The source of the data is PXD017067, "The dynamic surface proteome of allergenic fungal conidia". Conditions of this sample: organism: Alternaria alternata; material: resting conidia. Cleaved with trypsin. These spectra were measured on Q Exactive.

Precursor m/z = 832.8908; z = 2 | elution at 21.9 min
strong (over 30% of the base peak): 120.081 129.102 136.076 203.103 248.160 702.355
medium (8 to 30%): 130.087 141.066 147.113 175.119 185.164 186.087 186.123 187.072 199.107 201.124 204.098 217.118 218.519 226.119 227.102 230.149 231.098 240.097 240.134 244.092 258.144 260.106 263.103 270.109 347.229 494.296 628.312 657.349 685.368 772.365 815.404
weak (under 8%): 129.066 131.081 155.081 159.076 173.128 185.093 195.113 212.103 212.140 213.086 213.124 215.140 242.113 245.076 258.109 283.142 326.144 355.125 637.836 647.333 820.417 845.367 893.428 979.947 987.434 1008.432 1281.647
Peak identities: 120.08 is F immonium, 129.10 is y1-H2O, 130.09 is y1-NH3, 131.08 is a2, 136.08 is Y immonium, 141.07 is b2-H2O, 147.11 is y1, 159.08 is b2, 230.15 is y2-H2O, 248.16 is y2, 270.11 is b3-H2O, 347.23 is y3, 494.30 is y4, 820.42 is y6, 845.37 is b8, 1008.43 is b9
Assignment: GTEQDGKEYYFVTK, high
PTMs: none; Monoisotopic mass: 1663.7730 Da; Matched intensity: 42%; Protein match: Guanylate kinase (AA0117_g5551, A0A177DFS2); Order not shown by the fragments: G1-T2, E3-E8